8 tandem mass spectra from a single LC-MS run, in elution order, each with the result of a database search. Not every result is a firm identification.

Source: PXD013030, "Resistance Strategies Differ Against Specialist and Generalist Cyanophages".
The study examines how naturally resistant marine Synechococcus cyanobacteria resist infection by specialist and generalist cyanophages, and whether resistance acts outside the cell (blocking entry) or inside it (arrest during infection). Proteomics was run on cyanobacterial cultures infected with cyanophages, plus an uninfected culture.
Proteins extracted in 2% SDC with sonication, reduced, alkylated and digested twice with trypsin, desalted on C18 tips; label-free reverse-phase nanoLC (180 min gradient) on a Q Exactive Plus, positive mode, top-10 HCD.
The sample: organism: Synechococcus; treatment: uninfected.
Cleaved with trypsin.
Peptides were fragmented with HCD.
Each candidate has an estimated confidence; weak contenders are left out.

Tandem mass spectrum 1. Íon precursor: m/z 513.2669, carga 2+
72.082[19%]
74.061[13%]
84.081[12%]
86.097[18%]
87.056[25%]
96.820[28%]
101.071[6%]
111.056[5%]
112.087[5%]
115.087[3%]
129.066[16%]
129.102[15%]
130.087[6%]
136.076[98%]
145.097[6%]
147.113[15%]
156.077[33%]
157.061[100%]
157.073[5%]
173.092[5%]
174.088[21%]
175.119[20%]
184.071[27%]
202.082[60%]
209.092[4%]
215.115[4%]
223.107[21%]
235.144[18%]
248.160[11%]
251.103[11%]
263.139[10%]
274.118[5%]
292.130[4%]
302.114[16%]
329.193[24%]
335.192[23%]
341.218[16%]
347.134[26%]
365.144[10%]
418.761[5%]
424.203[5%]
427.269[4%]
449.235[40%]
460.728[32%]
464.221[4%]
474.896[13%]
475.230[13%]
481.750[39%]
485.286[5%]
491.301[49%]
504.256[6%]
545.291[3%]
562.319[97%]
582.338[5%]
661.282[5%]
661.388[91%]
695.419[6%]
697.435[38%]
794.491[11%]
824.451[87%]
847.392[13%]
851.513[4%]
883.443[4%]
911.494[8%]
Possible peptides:
1. (cam)-GSYVLNSTK, probability 0.70
2. something else, probability 0.30
Ion assignments:
* 136.076 = Imm-Y
* 562.319 = y_5
* 661.388 = y_6
* 824.451 = y_7
* 202.082 = b_2
* 449.235 = y_4
* 184.071 = b_2-H2O
* 347.134 = b_3-H2O
* 87.056 = a_1
* 335.192 = y_3
* 223.107 = internal SY-CO
* 174.088 = a_2
* 72.082 = Imm-V
* 86.097 = Imm-L/I
* 235.144 = internal YV-CO
* 147.113 = y_1
* 129.102 = y_1-H2O
* 74.061 = Imm-T
* 84.081 = Imm-K-NH3
* 248.160 = y_2
* 251.103 = internal SY
* 365.144 = b_3
* 263.139 = internal YV
* 130.087 = y_1-NH3
* 504.256 = prec-H2O++
* 545.291 = y_5-NH3

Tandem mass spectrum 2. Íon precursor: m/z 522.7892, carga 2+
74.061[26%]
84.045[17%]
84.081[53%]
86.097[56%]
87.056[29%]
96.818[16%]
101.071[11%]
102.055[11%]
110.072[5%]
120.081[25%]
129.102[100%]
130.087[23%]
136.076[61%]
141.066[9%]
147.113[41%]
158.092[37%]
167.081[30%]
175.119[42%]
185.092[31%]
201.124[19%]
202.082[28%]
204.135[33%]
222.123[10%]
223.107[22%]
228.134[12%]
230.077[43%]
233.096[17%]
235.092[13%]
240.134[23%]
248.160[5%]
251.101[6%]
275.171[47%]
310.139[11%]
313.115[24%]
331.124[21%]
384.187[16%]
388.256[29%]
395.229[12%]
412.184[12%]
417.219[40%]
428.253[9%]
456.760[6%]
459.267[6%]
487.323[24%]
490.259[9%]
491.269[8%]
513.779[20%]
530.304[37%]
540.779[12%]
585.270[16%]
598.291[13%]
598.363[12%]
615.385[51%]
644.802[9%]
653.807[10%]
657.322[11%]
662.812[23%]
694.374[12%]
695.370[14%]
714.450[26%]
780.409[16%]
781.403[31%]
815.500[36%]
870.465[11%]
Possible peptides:
1. (cam)-GDTVQVIAGK, probability 0.65
2. GD(cam)TVQVIAGK, probability 0.05
3. something else, probability 0.30
Ion assignments for the first candidate:
* 129.102 = y_1-H2O
* 86.097 = Imm-L/I
* 84.081 = Imm-K-NH3
* 615.385 = y_6
* 275.171 = y_3
* 230.077 = b_2
* 147.113 = y_1
* 815.500 = y_8
* 204.135 = y_2
* 388.256 = y_4
* 87.056 = a_1
* 202.082 = a_2
* 74.061 = Imm-T
* 714.450 = y_7
* 487.323 = y_5
* 313.115 = b_3-H2O
* 130.087 = y_1-NH3
* 331.124 = b_3
* 513.779 = prec-H2O++
* 84.045 = Imm-Q-NH3
* 412.184 = b_4-H2O
* 101.071 = Imm-Q
* 657.322 = b_6
* 428.253 = internal TVQV
* 456.760 = y_9-H2O++

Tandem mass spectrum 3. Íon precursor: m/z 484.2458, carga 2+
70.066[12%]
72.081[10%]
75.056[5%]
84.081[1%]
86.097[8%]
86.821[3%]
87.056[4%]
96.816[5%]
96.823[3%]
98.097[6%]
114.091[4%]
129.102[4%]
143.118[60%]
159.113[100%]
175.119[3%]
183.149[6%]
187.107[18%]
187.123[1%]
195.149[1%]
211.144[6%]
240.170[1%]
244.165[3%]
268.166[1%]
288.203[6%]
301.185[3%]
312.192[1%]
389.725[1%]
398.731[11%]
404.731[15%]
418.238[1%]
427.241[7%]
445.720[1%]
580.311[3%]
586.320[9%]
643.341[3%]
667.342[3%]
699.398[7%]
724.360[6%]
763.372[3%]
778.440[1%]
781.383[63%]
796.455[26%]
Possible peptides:
1. SVGGSYELR, probability 0.99
Error: -0.0 ppm; Intensity explained: 51%; Cleavages seen: 6 of 8; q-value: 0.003
Ion assignments:
* 159.113 = a_2
* 781.383 = y_7
* 187.107 = b_2
* 72.081 = Imm-V
* 86.097 = Imm-L/I
* 724.360 = y_6
* 288.203 = y_2
* 667.342 = y_5
* 175.119 = y_1
* 580.311 = y_4
* 763.372 = y_7-H2O

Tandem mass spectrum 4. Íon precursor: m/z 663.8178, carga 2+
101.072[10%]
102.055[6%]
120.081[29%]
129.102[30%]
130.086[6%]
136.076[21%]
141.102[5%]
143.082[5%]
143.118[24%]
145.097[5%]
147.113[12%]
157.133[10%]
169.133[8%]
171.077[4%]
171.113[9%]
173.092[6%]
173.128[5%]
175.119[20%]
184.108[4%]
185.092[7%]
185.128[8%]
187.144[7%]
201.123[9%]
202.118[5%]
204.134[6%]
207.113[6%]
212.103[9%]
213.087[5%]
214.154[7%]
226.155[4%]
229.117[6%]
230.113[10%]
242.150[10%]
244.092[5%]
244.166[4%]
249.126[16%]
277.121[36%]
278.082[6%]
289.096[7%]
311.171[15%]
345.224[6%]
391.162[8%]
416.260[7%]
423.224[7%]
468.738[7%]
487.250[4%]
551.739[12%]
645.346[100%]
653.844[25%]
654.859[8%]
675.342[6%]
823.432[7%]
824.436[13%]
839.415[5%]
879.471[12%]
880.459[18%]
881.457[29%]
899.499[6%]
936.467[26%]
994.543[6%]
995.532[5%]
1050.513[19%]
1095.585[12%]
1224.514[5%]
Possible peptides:
1. LM(diox)NPTTDVFEK, probability 0.90
Error: +2.8 ppm; Intensity explained: 27%; Cleavages seen: 5 of 10; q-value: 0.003
Ion assignments:
* 277.121 = b_2
* 129.102 = y_1-H2O
* 120.081 = Imm-F
* 936.467 = y_8
* 1050.513 = y_9
* 249.126 = a_2
* 147.113 = y_1
* 391.162 = b_3
* 468.738 = y_8++
* 423.224 = y_3
* 102.055 = Imm-E
* 130.086 = y_1-NH3
* 839.415 = y_7

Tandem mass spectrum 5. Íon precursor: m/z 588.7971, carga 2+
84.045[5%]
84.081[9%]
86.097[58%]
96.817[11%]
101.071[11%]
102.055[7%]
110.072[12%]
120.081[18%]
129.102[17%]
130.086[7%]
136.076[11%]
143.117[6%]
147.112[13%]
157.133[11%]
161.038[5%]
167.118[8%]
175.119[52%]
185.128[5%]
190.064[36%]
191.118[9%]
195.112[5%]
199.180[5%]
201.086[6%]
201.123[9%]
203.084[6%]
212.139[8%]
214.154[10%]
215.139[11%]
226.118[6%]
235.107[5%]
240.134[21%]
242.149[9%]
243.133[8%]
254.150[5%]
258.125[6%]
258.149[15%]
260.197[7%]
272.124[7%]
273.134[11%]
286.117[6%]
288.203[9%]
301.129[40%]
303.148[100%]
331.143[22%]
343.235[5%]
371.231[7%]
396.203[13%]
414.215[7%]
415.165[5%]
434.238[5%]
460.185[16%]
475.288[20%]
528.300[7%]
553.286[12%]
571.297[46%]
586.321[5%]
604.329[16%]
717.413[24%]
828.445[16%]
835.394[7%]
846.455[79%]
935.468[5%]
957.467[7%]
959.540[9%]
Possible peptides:
1. (cam)-C(cam)IELESQLK, probability 0.75
2. something else, probability 0.25
Ion assignments:
* 303.148 = a_2
* 846.455 = y_7
* 86.097 = Imm-L/I
* 190.064 = a_1
* 717.413 = y_6
* 331.143 = b_2
* 475.288 = y_4
* 129.102 = y_1-H2O
* 604.329 = y_5
* 460.185 = b_3
* 828.445 = y_7-H2O
* 147.112 = y_1
* 101.071 = Imm-Q
* 215.139 = internal IE-CO
* 214.154 = internal QL-CO
* 84.081 = Imm-K-NH3
* 959.540 = y_8
* 242.149 = internal QL
* 243.133 = internal IE
* 102.055 = Imm-E
* 130.086 = y_1-NH3
* 260.197 = y_2
* 371.231 = y_3-NH3
* 84.045 = Imm-E-H2O
* 586.321 = y_5-H2O

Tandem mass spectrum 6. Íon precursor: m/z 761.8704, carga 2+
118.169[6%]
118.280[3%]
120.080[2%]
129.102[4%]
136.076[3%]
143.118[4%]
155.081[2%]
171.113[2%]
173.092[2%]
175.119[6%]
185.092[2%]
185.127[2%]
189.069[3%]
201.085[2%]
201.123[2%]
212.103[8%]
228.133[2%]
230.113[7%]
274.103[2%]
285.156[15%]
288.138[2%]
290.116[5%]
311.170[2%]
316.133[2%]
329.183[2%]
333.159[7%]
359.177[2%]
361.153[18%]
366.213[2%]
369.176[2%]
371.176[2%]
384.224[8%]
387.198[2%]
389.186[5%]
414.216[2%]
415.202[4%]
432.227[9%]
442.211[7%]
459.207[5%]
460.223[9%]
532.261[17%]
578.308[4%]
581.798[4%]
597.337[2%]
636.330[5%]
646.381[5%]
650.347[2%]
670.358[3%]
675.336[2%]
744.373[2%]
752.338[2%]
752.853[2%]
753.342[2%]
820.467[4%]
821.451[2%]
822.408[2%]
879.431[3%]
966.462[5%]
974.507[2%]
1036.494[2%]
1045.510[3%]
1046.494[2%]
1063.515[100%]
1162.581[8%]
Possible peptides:
1. ATGMVPSGWSATTTR, probability 0.99
Error: +1.1 ppm; Intensity explained: 69%; Cleavages seen: 9 of 14; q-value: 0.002
Ion assignments:
* 1063.515 = y_10
* 361.153 = b_4
* 532.261 = y_10++
* 432.227 = a_5
* 460.223 = b_5
* 1162.581 = y_11
* 212.103 = b_3-H2O
* 333.159 = a_4
* 230.113 = b_3
* 442.211 = b_5-H2O
* 175.119 = y_1
* 966.462 = y_9
* 636.330 = y_6
* 389.186 = internal TGMV
* 290.116 = internal TGM
* 581.798 = y_11++
* 415.202 = internal MVPS
* 189.069 = internal GM
* 1045.510 = y_10-H2O
* 879.431 = y_8
* 185.092 = internal PS
* 822.408 = y_7
* 288.138 = internal GMV
* 173.092 = b_2
* 1046.494 = y_10-NH3
* 155.081 = b_2-H2O

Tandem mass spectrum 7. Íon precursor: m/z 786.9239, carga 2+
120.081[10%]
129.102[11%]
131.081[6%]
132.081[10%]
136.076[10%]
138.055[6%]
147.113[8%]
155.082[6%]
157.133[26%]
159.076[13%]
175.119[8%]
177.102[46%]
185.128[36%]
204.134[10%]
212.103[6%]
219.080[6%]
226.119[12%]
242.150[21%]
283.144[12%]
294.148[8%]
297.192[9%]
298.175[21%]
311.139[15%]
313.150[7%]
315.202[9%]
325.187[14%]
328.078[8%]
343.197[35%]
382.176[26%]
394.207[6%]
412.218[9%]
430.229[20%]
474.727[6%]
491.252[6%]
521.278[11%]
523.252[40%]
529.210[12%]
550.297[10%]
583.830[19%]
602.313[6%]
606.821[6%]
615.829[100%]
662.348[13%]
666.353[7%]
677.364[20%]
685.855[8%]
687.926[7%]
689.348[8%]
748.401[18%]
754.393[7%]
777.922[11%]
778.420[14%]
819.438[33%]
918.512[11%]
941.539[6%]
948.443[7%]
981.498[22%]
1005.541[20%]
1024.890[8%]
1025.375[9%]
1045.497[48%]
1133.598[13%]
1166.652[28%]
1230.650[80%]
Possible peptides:
1. ALGTPGASVAAGVNLM(ox)K, probability 0.99
Error: -0.6 ppm; Intensity explained: 60%; Cleavages seen: 12 of 16; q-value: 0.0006
Ion assignments:
* 615.829 = y_13++
* 1230.650 = y_13
* 185.128 = b_2
* 343.197 = b_4
* 819.438 = y_8
* 1166.652 = y_13-CH4SO
* 157.133 = a_2
* 242.150 = b_3
* 677.364 = y_6
* 1005.541 = y_10
* 583.830 = y_13-CH4SO++
* 748.401 = y_7
* 778.420 = prec-H2O++ 13C
* 325.187 = b_4-H2O
* 159.076 = internal GT
* 1133.598 = y_12
* 226.119 = internal PGA
* 918.512 = y_9
* 521.278 = y_4
* 777.922 = prec-H2O++
* 129.102 = y_1-H2O
* 550.297 = b_7-H2O
* 412.218 = internal PGASV
* 315.202 = a_4
* 685.855 = y_15-H2O++
* 294.148 = y_2
* 147.113 = y_1
* 666.353 = y_14++
* 313.150 = internal GTPG
* 131.081 = internal GT-CO
* 155.082 = internal PG
* 941.539 = y_10-CH4SO
* 606.821 = y_13-H2O++

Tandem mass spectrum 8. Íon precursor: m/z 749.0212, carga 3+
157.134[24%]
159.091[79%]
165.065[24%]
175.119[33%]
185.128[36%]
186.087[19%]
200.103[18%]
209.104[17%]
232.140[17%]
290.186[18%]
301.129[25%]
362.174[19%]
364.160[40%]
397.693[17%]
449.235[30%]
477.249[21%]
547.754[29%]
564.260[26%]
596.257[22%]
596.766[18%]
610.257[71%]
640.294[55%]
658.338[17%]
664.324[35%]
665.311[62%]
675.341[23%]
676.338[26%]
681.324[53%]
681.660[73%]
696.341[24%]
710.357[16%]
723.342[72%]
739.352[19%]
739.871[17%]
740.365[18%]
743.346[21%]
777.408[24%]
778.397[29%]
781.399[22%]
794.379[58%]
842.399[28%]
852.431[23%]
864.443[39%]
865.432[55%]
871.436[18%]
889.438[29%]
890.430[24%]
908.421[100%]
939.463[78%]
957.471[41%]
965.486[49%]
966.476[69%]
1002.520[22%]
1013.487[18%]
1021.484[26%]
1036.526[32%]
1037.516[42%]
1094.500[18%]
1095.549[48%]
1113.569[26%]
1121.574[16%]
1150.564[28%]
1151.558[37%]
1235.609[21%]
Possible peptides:
1. HADATNIANWNATSITN(deam)NSTK, probability 0.95
Error: +0.5 ppm; Intensity explained: 44%; Cleavages seen: 13 of 20; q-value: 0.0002
Ion assignments:
* 908.421 = b_9
* 723.342 = b_7
* 610.257 = b_6
* 966.476 = y_9
* 665.311 = y_6
* 794.379 = b_8
* 640.294 = b_12++
* 865.432 = y_8
* 1037.516 = y_10
* 1151.558 = y_11
* 185.128 = internal IA
* 449.235 = y_4
* 547.754 = b_10++
* 778.397 = y_7
* 564.260 = y_5
* 301.129 = internal NW
* 157.134 = internal IA-CO
* 596.257 = b_11-NH3++
* 743.346 = prec-NH3+++
* 362.174 = b_7++
* 186.087 = internal AN
* 1094.500 = b_10
* 397.693 = b_8++
* 209.104 = b_2